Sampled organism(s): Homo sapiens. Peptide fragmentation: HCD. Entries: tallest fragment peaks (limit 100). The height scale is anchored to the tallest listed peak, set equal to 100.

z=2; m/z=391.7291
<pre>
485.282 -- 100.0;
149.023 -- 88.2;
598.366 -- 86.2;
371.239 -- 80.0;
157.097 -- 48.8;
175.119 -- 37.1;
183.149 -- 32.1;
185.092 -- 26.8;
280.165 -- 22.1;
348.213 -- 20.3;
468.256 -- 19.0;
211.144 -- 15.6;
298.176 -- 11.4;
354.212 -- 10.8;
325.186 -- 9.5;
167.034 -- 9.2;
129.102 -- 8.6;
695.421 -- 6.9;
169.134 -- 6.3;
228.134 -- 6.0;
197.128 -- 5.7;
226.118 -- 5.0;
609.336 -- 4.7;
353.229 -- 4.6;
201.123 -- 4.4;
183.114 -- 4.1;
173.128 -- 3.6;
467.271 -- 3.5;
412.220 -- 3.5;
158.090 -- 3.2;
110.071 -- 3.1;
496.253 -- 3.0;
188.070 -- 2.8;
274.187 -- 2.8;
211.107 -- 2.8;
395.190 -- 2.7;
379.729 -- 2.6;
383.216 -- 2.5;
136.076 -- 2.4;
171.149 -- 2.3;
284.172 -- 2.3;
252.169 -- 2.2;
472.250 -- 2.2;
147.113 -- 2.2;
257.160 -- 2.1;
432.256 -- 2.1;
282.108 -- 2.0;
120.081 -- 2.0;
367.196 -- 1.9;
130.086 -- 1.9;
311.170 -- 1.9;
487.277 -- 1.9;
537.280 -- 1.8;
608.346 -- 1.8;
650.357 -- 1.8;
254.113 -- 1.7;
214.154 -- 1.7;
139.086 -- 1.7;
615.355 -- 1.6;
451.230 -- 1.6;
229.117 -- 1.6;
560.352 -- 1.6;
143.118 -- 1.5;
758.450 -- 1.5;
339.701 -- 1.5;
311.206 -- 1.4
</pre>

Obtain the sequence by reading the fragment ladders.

Since the precursor at m/z 391.7291 has charge 2+, its neutral mass is 781.444 Da.

The y-ion series, read from the C-terminus, with a start of 19.018 (water plus a proton):
y1 175.119: +156.101 = R
y2 274.187: +99.068 = V
y3 371.239: +97.052 = P
y4 485.282: +114.043 = N
y5 598.366: +113.084 = L/I
y6 695.421: +97.055 = P
The last y ion falls 87.03 short of MH+, which corresponds to S

b series, read from the N-terminus, starting from a proton (1.007):
b2 185.092: +184.085 = a gap consistent with P + S
b3 298.176: +113.084 = L/I
b4 412.220: +114.044 = N
The whole peptide (MH+ - H2O) lies 352.22 above the last b ion, matching a gap, left open

Peptide matched to the spectrum: SPLNPVR, computed mass 781.445 Da. The masses do not tell L from I, so that choice is not read from the ladders.

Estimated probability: 99%
Fragment matches: 157.097 = a2, 158.090 = y1-NH3, 169.134 = int. PV-CO, 175.119 = y1, 183.149 = int. PL-CO, 185.092 = b2, 197.128 = int. PV, 211.144 = int. PL, 228.134 = int. LN, 257.160 = y2-NH3, 274.187 = y2, 280.165 = b3-H2O, 298.176 = b3, 311.170 = int. NPV, 325.186 = int. PLN, 339.701 = y6-NH3²⁺, 348.213 = y6²⁺, 353.229 = y3-H2O, 354.212 = y3-NH3, 371.239 = y3, 383.216 = p-NH3²⁺, 395.190 = b4-NH3, 412.220 = b4, 467.271 = y4-H2O, 468.256 = y4-NH3, 485.282 = y4, 598.366 = y5, 695.421 = y6